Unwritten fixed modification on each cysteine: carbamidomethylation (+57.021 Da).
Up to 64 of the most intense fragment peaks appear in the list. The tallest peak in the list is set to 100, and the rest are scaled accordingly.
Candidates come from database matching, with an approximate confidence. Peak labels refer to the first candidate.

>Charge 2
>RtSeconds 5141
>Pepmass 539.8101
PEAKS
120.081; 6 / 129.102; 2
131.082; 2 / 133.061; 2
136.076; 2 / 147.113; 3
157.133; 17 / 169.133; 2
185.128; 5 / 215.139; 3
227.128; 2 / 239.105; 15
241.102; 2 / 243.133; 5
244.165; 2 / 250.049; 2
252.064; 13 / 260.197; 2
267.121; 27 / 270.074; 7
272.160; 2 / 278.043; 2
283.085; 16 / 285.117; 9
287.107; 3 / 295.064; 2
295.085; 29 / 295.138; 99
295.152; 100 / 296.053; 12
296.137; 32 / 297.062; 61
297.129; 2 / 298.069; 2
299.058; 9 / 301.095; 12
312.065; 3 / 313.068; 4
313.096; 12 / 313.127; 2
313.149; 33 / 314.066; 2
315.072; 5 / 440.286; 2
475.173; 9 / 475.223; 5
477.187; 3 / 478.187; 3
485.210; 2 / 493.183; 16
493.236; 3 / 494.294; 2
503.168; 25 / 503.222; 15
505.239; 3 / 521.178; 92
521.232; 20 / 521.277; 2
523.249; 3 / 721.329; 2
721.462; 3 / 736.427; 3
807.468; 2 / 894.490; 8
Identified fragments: 147.113 y1 | 260.197 y2 | 494.294 y4 | 736.427 y6 | 807.468 y7 | 894.490 y8 | 185.128 b2 | 272.160 b3 | 129.102 y1-H2O | 157.133 a2 | 244.165 a3 | 120.081 imm. F
Best hit: ALSALESFLK
How sure: 65%
Precursor neutral mass: 1077.606 Da

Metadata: Organism: Homo sapiens. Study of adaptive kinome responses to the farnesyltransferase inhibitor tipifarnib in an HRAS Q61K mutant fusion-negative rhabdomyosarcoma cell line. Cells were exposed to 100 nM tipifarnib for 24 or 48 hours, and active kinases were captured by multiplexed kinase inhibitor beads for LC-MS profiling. Sample details: strain: SMS-CTR; material: rhabdomyosarcoma cell line; genotype: HRAS Q61K mutant; extract: multiplexed kinase inhibitor bead enrichment. Proteins were subjected to digestion with trypsin. MS2 spectra: HCD, acquired on Q Exactive HF.